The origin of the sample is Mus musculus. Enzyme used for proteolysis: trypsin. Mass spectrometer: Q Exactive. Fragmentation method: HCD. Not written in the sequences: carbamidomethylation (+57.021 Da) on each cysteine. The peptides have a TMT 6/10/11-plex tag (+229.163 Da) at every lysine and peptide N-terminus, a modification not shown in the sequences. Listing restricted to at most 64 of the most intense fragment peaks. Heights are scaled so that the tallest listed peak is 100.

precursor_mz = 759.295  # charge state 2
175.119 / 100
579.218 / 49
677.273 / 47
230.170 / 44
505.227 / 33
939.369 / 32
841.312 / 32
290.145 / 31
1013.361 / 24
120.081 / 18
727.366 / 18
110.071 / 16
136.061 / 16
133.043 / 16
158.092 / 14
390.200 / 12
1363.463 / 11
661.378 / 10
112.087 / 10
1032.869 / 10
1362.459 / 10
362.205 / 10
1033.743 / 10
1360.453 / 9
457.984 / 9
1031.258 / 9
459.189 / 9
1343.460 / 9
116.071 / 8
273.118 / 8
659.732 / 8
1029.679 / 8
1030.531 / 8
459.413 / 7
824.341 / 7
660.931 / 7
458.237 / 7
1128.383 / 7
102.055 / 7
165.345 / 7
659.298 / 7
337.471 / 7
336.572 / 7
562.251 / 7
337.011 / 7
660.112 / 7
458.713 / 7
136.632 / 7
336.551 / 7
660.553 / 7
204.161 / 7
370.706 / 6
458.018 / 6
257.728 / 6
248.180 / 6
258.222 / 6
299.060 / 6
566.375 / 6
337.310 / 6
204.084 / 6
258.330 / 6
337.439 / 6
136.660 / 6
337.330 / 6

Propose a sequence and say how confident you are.
- CDGDFDCEDR, firm, 99%

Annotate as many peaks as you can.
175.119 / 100 y1+
579.218 / 49 y4+
677.273 / 47 b4+
230.170 / 44 tag ion
505.227 / 33 b2+
939.369 / 32 b6+
841.312 / 32 y6+
290.145 / 31 y2+
1013.361 / 24 y8+
120.081 / 18 Imm-F
727.366 / 18 n/a
110.071 / 16 n/a
136.061 / 16 n/a
133.043 / 16 Imm-C(cam)
158.092 / 14 y1-NH3+
390.200 / 12 b1+
1363.463 / 11 n/a
661.378 / 10 n/a
112.087 / 10 Imm-R-NH3
1032.869 / 10 n/a
1362.459 / 10 n/a
362.205 / 10 a1+
1033.743 / 10 n/a
1360.453 / 9 n/a
457.984 / 9 n/a
1031.258 / 9 n/a
459.189 / 9 n/a
1343.460 / 9 b9+
116.071 / 8 n/a
273.118 / 8 y2-NH3+
659.732 / 8 n/a
1029.679 / 8 n/a
1030.531 / 8 n/a
459.413 / 7 n/a
824.341 / 7 b5+
660.931 / 7 n/a
458.237 / 7 n/a
1128.383 / 7 y9+
102.055 / 7 Imm-E
165.345 / 7 n/a
659.298 / 7 n/a
337.471 / 7 n/a
336.572 / 7 n/a
562.251 / 7 b3+
337.011 / 7 n/a
660.112 / 7 n/a
458.713 / 7 n/a
136.632 / 7 n/a
336.551 / 7 n/a
660.553 / 7 n/a
204.161 / 7 n/a
370.706 / 6 n/a
458.018 / 6 n/a
257.728 / 6 n/a
248.180 / 6 n/a
258.222 / 6 n/a
299.060 / 6 n/a
566.375 / 6 n/a
337.310 / 6 n/a
204.084 / 6 n/a
258.330 / 6 n/a
337.439 / 6 n/a
136.660 / 6 n/a
337.330 / 6 n/a

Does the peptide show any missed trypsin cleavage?
No missed cleavages.

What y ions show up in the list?
y1, y2, y4, y6, y8 and y9.

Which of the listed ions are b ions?
b1, b2, b3, b4, b5, b6 and b9.

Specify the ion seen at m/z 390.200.
The signal at m/z 390.200 is annotated b1+: the first residue (C), charge 1+.